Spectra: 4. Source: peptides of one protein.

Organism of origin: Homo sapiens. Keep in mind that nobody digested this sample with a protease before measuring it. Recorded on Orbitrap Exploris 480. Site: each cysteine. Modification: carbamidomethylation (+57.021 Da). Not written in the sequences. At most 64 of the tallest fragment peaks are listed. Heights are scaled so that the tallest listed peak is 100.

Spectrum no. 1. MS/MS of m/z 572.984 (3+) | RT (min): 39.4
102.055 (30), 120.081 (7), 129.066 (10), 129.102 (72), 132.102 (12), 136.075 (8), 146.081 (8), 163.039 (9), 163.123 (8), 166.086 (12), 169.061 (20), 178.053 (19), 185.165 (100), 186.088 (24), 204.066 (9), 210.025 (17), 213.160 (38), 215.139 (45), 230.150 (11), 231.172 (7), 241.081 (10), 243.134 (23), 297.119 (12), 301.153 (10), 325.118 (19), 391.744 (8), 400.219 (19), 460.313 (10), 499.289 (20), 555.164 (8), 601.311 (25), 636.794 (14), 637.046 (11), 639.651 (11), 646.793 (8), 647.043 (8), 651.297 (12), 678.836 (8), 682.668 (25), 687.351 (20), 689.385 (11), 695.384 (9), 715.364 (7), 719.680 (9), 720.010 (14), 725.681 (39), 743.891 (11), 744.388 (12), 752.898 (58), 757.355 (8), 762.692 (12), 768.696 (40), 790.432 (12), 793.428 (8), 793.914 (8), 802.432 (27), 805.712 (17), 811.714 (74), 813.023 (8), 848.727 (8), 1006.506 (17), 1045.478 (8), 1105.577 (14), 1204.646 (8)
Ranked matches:
- IVDGKVVSETNDTKVL (prob. 99%)
What each peak is:
185.165  a2
752.898  y14 2+
213.160  b2
102.055  imm E
802.432  y15 2+
400.219  int(VDGK)
1006.506  y9
1105.577  y10
790.432  y7
744.388  y14-NH3 2+
132.102  y1
689.385  y6
743.891  b14 2+
460.313  y4
301.153  int(DGK)
695.384  y13 2+
793.914  y15-NH3 2+
793.428  b15 2+
1204.646  y11
231.172  y2

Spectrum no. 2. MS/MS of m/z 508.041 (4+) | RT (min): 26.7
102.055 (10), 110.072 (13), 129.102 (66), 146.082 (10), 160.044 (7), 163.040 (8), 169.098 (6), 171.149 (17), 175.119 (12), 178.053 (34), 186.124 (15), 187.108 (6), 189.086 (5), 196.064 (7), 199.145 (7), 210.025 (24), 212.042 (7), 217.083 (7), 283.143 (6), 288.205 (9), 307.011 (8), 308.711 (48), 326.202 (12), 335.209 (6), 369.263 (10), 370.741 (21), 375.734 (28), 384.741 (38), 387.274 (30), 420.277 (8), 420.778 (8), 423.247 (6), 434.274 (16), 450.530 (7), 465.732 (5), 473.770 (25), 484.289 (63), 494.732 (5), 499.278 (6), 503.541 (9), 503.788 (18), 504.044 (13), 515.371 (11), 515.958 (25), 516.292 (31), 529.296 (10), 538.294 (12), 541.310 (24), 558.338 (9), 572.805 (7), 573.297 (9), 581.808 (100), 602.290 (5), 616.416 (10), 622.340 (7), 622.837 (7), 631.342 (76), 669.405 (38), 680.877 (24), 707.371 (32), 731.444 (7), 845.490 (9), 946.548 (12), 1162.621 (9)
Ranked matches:
- RIVDGKVVSETNDTKVLR (prob. 99%)
What each peak is:
581.808  y10 2+
631.342  y11 2+
484.289  b4
308.711  y5 2+
669.405  b6
384.741  b7 2+
707.371  b13 2+
516.292  y14 3+ M+1
387.274  y3
375.734  b7-H2O 2+
473.770  y8 2+
515.958  y14 3+
541.310  b5
680.877  y12 2+
503.788  precursor-NH3 4+
171.149  int(VV-CO)
434.274  b8 2+
186.124  int(GK)
175.119  y1
326.202  b6-H2O 2+
538.294  y9 2+
515.371  y4
616.416  y5
369.263  b3
102.055  imm E
503.541  precursor-H2O 4+
288.205  y2
845.490  y7
1162.621  y10
573.297  y10-NH3 2+
622.837  y11-NH3 2+
731.444  y6
217.083  int(SE)
622.340  y11-H2O 2+
572.805  y10-H2O 2+
199.145  int(VV)
187.108  int(VS)
169.098  int(VS-H2O)
423.247  y7 2+
335.209  b6 2+
189.086  int(SE-CO)

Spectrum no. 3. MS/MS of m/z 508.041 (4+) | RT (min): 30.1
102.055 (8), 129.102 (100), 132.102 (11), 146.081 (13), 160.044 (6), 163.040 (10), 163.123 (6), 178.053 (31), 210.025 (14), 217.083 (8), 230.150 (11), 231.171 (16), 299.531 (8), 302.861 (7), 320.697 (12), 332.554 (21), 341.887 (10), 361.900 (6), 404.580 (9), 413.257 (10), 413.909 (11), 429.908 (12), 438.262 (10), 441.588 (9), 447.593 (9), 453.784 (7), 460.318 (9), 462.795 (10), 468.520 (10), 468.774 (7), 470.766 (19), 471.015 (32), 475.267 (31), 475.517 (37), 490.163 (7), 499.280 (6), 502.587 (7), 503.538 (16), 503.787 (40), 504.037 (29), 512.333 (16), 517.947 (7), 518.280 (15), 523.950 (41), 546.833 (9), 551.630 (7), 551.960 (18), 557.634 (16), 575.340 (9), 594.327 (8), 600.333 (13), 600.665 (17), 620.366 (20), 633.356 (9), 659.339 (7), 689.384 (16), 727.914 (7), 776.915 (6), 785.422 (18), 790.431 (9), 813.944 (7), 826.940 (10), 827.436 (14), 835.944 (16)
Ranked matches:
- RRIVDGKVVSETNDTKVL (prob. 99%)
What each peak is:
523.950  b14 3+
503.787  precursor-NH3 4+
504.037  precursor-NH3 4+ M+1
620.366  b11 2+
785.422  b14 2+
600.665  b16 3+ M+1
835.944  b15 2+
689.384  y6
231.171  y2
512.333  b9 2+
557.634  b15 3+
503.538  precursor-H2O 4+
827.436  b15-NH3 2+
600.333  b16 3+
320.697  b5 2+
230.150  int(TK)
132.102  y1
413.909  b11 3+
462.795  b8 2+
413.257  b7 2+
826.940  b15-H2O 2+
341.887  b9 3+
447.593  b12 3+
575.340  y5
633.356  b17 3+
546.833  b10-H2O 2+
790.431  y7
460.318  y4
217.083  int(SE)
102.055  imm E
727.914  b13 2+
453.784  b8-H2O 2+
776.915  b14-NH3 2+

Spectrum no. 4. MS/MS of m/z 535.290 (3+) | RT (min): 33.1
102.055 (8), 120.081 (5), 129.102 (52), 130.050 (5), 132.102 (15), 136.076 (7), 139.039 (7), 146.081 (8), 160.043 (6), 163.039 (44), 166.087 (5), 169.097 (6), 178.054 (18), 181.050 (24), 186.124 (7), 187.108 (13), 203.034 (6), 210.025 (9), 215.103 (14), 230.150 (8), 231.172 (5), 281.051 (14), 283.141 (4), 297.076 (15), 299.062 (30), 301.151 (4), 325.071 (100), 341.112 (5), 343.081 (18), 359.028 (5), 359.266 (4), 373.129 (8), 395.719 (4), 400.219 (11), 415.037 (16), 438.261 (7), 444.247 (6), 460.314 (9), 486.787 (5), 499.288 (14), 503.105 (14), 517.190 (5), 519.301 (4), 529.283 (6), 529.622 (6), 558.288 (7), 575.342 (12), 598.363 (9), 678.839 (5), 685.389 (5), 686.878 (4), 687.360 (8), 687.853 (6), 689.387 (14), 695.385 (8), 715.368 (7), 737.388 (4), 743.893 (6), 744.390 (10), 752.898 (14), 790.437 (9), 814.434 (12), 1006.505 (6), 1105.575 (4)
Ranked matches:
- VDGKVVSETNDTKVL (prob. 99%)
What each peak is:
132.102  y1
499.288  b5
215.103  b2
752.898  y14 2+
689.387  y6
187.108  a2
814.434  b8
575.342  y5
400.219  b4
744.390  y14-NH3 2+
790.437  y7
598.363  b6
460.314  y4
695.385  y13 2+
102.055  imm E
529.622  precursor-H2O 3+ M+1
743.893  y14-H2O 2+
529.283  precursor-H2O 3+
444.247  int(DTKV)
1006.505  y9
231.172  y2
678.839  b13-NH3 2+
685.389  b7
359.266  y3
686.878  y13-NH3 2+
1105.575  y10
395.719  y7 2+
301.151  int(DGK)

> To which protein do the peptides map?
Keratin, type I cytoskeletal 18 (KRT18, P05783).

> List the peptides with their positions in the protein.
RRIVDGKVVSETNDTKVL (411-428), RIVDGKVVSETNDTKVLR (412-429), IVDGKVVSETNDTKVL (413-428), VDGKVVSETNDTKVL (414-428).

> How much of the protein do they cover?
19 of 430 residues covered (4%).